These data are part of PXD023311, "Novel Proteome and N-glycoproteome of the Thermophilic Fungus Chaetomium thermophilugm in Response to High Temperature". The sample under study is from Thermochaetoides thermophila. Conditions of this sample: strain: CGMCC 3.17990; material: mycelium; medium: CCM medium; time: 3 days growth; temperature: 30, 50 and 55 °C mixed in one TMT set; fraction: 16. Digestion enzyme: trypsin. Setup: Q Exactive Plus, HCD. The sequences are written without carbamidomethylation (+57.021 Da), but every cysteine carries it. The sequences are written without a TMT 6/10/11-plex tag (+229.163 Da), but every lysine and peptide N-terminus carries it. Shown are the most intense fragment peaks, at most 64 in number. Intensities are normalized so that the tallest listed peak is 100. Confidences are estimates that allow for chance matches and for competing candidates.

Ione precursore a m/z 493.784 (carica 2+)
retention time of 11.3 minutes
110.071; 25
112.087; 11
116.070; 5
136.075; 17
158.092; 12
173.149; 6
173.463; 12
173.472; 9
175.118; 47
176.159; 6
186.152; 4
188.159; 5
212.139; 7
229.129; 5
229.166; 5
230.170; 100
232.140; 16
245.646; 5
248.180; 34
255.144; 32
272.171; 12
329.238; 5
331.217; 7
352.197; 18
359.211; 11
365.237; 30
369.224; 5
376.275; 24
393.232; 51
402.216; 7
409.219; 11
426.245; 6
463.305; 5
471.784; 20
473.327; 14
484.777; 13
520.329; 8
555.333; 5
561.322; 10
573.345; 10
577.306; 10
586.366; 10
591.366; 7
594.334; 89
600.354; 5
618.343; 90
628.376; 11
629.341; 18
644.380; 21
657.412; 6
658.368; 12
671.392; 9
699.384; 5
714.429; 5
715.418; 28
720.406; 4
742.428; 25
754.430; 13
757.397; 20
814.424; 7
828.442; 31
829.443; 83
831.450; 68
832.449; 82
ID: YPAGPPR (0.99)
Elemental formula: C43[13C]4H72N11[15N]O11
Calculated mass: 985.5548 Da
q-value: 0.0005
Organism: Chaetomium thermophilum
Residues whose order the peaks leave open: P2-A3
Identified fragments:
mz,ion
230.170,tag ion
618.343,b4
594.334,y6
393.232,b1
175.118,y1
255.144,y2-NH3
365.237,a1
352.197,y3-NH3
136.075,imm. Y
484.777,prec-H2O++
272.171,y2
158.092,y1-NH3
409.219,y4-NH3
112.087,imm. R-NH3
561.322,b3
577.306,y6-NH3
426.245,y4
369.224,y3
Probable second peptide in the scan: ELTAAPR (2+, m/z 493.79): b3 573.345, y6 628.376, b4 644.380, b5 715.418